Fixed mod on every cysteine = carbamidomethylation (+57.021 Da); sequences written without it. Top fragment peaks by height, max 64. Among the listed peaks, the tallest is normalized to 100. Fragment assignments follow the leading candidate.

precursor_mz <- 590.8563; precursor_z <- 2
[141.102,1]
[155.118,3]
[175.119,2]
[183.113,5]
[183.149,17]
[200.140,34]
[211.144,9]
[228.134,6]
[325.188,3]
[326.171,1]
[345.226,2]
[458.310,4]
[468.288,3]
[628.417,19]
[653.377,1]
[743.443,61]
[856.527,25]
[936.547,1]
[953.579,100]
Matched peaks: 175.12 [y1], 856.53 [y6], 953.58 [y7], 228.13 [b2], 325.19 [b3], 936.55 [y7-NH3], 200.14 [a2]
Potential peptides:
1. QVPFKIHRR | 99%
PTMs: none
Chemical formula: C54H89N19O11
Calculated monoisotopic mass: 1179.6989 Da
Error: -0.7 ppm
Share of listed intensity explained: 58%
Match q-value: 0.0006

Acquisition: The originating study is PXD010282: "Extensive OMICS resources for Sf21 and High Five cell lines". The study covers Spodoptera frugiperda and Trichoplusia ni. Experimental condition: strain: High Five; material: cells; extract: tryptic peptides, high pH reversed-phase prefractionated; method: MaxQuant Andromeda peak list, HCD FTMS. The digestion used trypsin. Note that fragments of known charge are reported as if singly charged.